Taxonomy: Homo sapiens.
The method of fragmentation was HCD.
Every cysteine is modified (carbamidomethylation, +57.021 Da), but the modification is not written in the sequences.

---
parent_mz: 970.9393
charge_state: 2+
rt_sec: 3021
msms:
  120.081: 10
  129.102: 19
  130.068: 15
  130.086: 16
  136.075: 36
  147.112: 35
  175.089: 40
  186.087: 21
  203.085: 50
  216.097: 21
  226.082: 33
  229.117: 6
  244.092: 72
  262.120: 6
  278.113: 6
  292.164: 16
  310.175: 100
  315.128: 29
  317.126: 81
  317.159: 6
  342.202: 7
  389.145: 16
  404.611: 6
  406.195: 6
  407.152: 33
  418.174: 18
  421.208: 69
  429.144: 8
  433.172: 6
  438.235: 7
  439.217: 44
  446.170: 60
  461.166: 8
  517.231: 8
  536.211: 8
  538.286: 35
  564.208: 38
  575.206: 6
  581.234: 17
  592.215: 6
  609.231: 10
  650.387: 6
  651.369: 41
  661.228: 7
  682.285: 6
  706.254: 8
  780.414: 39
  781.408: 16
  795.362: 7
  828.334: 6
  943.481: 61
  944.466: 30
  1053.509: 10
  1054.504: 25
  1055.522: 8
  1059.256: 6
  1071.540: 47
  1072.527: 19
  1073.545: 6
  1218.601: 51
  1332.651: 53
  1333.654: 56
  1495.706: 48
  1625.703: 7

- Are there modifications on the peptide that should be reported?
  Yes, it has deamidation on Q13.

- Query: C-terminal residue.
  Lysine, K.

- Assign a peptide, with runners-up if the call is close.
    MANEYNFQYELVQ(deam)YK: 99%

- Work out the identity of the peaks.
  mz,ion
120.081,imm F
129.102,y1-H2O
130.086,y1-NH3
136.075,imm Y
147.112,y1
175.089,a2
186.087,AN internal
203.085,b2
216.097,NE-CO internal
226.082,NE-H2O internal
229.117,VQ(deam) internal
244.092,NE internal
262.120,NF internal
278.113,YN internal
292.164,y2-H2O
310.175,y2
315.128,ANE internal
317.126,b3
342.202,ELV internal
389.145,NEY-H2O internal
406.195,YEL internal
407.152,NEY internal
418.174,a4
421.208,y3-H2O
429.144,b4-NH3
439.217,y3
446.170,b4
538.286,y4
581.234,a5
609.231,b5
651.369,y5
706.254,b6-NH3
780.414,y6
943.481,y7
1054.504,y8-NH3
1071.540,y8
1218.601,y9
1332.651,y10
1333.654,y10 isotope
1495.706,y11

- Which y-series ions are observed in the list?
  y1, y2, y3, y4, y5, y6, y7, y8, y9, y10 and y11.